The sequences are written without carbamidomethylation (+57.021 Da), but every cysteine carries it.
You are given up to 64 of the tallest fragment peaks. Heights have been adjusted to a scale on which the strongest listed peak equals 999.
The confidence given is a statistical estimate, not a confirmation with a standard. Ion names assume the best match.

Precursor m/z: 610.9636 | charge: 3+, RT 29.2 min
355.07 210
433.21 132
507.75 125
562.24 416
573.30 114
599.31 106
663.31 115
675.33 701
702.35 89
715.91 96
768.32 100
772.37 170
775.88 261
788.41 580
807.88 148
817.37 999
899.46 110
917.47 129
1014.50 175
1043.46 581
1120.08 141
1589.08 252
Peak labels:
- y3, 433.21
- y4, 562.24
- y5, 675.33
- y6, 788.41
- y7, 917.47
- y8, 1014.50
- y8(2+), 507.75
- b5, 573.30
- b6, 702.35
- b7, 817.37
- b9, 1043.46
- y7-18, 899.46
Likeliest peptide: ERLSSEDPELLEEER (99%)
Calculated mass: 1829.8643 Da; Mass error: +2.5 ppm; Share of listed intensity explained: 72%; Bond coverage: 8 of 14; Measured neutral mass: 1829.869 Da

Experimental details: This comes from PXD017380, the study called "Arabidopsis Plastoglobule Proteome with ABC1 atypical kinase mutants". Source organism: Arabidopsis thaliana. Recorded for this sample: strain: Col-0; time: 2.5 weeks growth; medium: soil, 16 hour photoperiod. Digested with trypsin. Data acquired on Q Exactive.